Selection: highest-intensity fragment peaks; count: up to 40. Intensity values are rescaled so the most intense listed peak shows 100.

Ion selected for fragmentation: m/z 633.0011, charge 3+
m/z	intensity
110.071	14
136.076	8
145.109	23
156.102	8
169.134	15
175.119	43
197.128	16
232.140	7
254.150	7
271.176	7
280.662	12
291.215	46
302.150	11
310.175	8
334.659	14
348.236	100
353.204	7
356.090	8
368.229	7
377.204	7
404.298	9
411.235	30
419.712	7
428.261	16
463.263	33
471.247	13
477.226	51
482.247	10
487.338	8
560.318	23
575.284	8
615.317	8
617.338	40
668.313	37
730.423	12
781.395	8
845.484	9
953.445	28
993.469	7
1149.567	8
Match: [iTRAQ4plex]-AHEGEIGDLTLGPDGK[iTRAQ4plex]
Confidence in the match: 0.99
Molecular formula: C76[13C]6H133N21[15N]2O28
Monoisotopic mass: 1895.9832 Da
Precursor error: -0.9 ppm
Bonds covered: 12 of 15
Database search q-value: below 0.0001
Measured neutral mass: 1895.981 Da
Order taken from the database: A1-H2, G4-E5, L9-T10
Fragment matches: 110.071 Imm-H, 145.109 whole tag, 280.662 y(4)++, 291.215 y(1)+, 334.659 b(5)++, 348.236 y(2)+, 353.204 b(2)+, 419.712 b(7)++, 463.263 y(3)+, 477.226 b(8)++, 482.247 b(3)+, 560.318 y(4)+, 575.284 b(10)-H2O++, 617.338 y(5)+, 668.313 b(5)+, 730.423 y(6)+, 781.395 b(6)+, 953.445 b(8)+, 1149.567 b(10)-H2O+

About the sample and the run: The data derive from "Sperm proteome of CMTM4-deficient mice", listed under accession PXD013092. The sample was prepared from Mus musculus. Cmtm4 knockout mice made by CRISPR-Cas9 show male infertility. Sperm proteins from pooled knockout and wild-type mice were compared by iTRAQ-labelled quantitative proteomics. Sample details: material: sperm; itraq mix: Cmtm4 knockout and wild type. The protein sample was treated with trypsin for digestion. Source instrument: Q Exactive.